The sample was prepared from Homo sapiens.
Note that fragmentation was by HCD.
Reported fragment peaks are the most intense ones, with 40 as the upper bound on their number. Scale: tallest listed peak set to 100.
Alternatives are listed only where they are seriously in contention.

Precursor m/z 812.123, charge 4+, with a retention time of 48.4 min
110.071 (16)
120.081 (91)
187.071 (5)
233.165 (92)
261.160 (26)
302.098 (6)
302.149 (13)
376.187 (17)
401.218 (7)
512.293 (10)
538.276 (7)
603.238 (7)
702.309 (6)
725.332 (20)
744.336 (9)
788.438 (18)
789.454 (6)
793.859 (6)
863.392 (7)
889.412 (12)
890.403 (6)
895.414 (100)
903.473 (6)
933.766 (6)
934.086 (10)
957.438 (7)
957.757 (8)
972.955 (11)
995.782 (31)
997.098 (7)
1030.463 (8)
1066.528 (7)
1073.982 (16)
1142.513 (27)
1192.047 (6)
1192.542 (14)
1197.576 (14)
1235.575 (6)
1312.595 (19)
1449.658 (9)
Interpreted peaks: 110.071 [immonium H], 120.081 [immonium F], 187.071 [int DA], 233.165 [a2], 261.160 [b2], 302.098 [int DAD], 302.149 [int PGF], 376.187 [b3], 401.218 [int PGFV], 512.293 [y4], 538.276 [int PGFVH], 725.332 [y11²⁺], 788.438 [y6], 793.859 [y12²⁺], 863.392 [b8], 895.414 [y23³⁺], 903.473 [y7], 933.766 [y24³⁺], 957.438 [y25³⁺], 957.757 [b25³⁺], 972.955 [y16²⁺], 995.782 [y26³⁺], 1030.463 [y17²⁺], 1066.528 [y8], 1073.982 [y18²⁺], 1142.513 [y19²⁺], 1192.047 [y20²⁺], 1192.542 [y20²⁺ isotope], 1197.576 [y9], 1312.595 [y10], 1449.658 [y11]
Leading candidate: FLDADPGFVHSDGTISHHDMYDYLHLSR
Probability correct: 0.99
Other candidates: none in contention
Modified residues: none | Molecular formula: C145H205N39O45S | Calculated monoisotopic mass: 3244.4672 Da | Protein: Platelet-activating factor acetylhydrolase IB subunit alpha1 (PAFAH1B3, Q15102) | Protein's organism: Homo sapiens | Precursor neutral mass: 3244.463 Da | Order not fixed by the main ion series: F1-L2, P6-F8, G13-S16, Y23-L24, L26-R28